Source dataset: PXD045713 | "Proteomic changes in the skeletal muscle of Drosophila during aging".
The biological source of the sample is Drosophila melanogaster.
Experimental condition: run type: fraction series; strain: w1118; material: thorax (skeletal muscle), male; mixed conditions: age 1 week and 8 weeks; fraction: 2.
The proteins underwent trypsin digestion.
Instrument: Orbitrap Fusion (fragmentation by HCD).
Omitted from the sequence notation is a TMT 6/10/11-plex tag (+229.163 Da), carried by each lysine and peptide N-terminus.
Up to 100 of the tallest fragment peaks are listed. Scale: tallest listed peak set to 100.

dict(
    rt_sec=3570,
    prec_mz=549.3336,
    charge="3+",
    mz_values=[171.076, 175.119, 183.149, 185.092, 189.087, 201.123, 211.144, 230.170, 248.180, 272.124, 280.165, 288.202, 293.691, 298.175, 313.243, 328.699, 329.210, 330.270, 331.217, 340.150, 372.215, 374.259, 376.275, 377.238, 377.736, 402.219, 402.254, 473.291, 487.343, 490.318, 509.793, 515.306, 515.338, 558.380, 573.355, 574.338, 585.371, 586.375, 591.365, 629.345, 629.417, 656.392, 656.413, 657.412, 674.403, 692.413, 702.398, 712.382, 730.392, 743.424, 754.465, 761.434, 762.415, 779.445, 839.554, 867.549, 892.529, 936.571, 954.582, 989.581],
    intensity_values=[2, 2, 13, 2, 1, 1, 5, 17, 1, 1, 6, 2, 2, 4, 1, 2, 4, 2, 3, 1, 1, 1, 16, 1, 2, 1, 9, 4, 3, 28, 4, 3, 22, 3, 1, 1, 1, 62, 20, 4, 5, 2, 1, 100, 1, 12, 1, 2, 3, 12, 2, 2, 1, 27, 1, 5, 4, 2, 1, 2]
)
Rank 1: TALAAPISTTNK 99%
Molecular formula: C67[13C]8H130N16[15N]2O22
Calculated monoisotopic mass: 1644.9816 Da
Mass error: -1.6 ppm
Matched intensity: 87%
Protein: Flapper, isoform A (flap, Q9W294)
Location: 180-191
Organism: Drosophila melanogaster
Observed mass: 1644.979 Da
Stretches of unproven order: none
Ion assignments:
m/z 171.076: internal ST-H2O
m/z 183.149: internal PI-CO
m/z 189.087: internal ST
m/z 201.123: internal IS
m/z 211.144: internal PI
m/z 230.170: cleaved tag
m/z 280.165: internal PIS-H2O
m/z 298.175: internal PIS
m/z 331.217: b1
m/z 374.259: a2
m/z 376.275: y1
m/z 402.254: b2
m/z 473.291: y2-NH3
m/z 487.343: a3
m/z 490.318: y2
m/z 515.338: b3
m/z 558.380: a4
m/z 573.355: y3-H2O
m/z 574.338: y3-NH3
m/z 586.375: b4
m/z 591.365: y3
m/z 629.417: a5
m/z 657.412: b5
m/z 674.403: y4-H2O
m/z 692.413: y4
m/z 754.465: b6
m/z 761.434: y5-H2O
m/z 762.415: y5-NH3
m/z 779.445: y5
m/z 839.554: a7
m/z 867.549: b7
m/z 892.529: y6
m/z 936.571: b8-H2O
m/z 954.582: b8
m/z 989.581: y7